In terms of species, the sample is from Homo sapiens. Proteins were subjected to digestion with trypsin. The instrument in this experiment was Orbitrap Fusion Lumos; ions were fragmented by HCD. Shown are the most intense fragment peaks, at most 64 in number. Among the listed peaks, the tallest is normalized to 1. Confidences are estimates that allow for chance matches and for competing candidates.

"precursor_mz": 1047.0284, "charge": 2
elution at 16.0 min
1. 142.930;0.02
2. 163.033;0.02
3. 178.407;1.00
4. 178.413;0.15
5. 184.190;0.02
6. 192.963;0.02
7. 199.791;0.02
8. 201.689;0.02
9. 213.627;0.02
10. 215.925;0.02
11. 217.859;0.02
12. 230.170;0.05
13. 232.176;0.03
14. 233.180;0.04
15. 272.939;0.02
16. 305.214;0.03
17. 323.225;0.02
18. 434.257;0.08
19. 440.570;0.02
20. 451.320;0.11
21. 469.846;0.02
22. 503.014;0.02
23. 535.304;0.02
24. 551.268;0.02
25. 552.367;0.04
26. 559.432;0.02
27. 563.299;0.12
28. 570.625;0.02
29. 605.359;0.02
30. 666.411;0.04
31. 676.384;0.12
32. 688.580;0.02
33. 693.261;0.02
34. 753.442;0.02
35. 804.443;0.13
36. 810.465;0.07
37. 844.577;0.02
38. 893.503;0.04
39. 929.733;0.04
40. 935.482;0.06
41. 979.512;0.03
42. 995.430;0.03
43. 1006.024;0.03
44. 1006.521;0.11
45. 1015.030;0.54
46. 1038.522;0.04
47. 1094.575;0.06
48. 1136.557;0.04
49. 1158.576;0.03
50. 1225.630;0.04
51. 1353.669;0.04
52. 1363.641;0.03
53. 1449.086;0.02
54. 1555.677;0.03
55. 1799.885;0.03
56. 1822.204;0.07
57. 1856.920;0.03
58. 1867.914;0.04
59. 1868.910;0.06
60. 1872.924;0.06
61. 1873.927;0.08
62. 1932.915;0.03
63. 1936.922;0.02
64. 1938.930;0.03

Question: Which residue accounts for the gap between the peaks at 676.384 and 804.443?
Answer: The gap is 128.059, which matches glutamine (Q), residue mass 128.059.

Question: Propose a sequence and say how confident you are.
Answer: (tmtpro)-EEIQMSNM(ox)GSNTK(tmtpro)
Assignment confidence: near certain
Next best: nothing close

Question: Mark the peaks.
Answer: 451.320 is y1+, 552.367 is y2+, 666.411 is y3+, 753.442 is y4+, 810.465 is y5+, 1158.576 is y8+, 434.257 is b1+, 563.299 is b2+, 676.384 is b3+, 804.443 is b4+, 935.482 is b5+, 1136.557 is b7+, 893.503 is y6-CH4SO+, 1094.575 is y8-CH4SO+, 1353.669 is y10-CH4SO+, 1363.641 is b10-CH4SO+, 535.304 is a2+, 1015.030 is precursor-CH4SO++, 1038.522 is precursor-NH3++, 305.214 is tag ion

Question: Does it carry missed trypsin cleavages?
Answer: There are none.